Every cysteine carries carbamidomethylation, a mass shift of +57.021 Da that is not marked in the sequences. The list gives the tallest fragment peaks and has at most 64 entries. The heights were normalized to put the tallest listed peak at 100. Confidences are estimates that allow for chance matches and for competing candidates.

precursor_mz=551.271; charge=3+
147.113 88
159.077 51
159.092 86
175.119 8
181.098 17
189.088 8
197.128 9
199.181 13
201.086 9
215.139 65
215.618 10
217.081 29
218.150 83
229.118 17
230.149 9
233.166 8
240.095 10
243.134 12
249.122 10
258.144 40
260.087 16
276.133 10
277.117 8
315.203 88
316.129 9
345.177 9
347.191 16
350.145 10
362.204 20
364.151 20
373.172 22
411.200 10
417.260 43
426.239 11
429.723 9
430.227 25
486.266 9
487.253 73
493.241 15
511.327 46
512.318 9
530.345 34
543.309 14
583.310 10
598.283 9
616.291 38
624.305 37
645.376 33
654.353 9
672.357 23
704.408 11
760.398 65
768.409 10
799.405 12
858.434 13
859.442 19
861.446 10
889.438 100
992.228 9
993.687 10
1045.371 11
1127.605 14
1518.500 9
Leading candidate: RFLIDDEFEGPN[Deamidated]AK
Confidence: 0.98
Modifications: deamidation on N12
Cleavages seen: 10 of 13
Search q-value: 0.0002
Protein match: Chitin-binding domain protein cbd-1 (cbd-1, O45599)
Residues: 479-492
Species: Caenorhabditis elegans
Neutral mass: 1650.791 Da
Order taken from the database: R1-L3, P11-N12
Peaks accounted for:
m/z 147.11: y1
m/z 215.62: y4^2
m/z 218.15: y2
m/z 373.17: y7-H2O^2
m/z 417.26: b3
m/z 430.23: y4
m/z 487.25: y5
m/z 530.35: b4
m/z 598.28: y6-H2O
m/z 616.29: y6
m/z 645.38: b5
m/z 760.40: b6
m/z 861.45: a7
m/z 889.44: b7

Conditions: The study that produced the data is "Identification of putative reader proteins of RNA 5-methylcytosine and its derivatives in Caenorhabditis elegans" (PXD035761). The sample analysed here came from Caenorhabditis elegans. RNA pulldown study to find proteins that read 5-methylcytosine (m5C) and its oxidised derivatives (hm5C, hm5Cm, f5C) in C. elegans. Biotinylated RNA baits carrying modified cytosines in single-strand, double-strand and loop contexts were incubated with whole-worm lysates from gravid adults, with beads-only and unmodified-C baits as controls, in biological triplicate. Recorded for this sample: material: whole worm lysate, RNA bait pulldown; time: gravid adult; medium: NGM plates with E. coli HB101. Proteolysis: trypsin. For these measurements the instrument was Q Exactive. Multiply charged fragments may be listed at their singly charged m/z, since the data were charge-deconvoluted.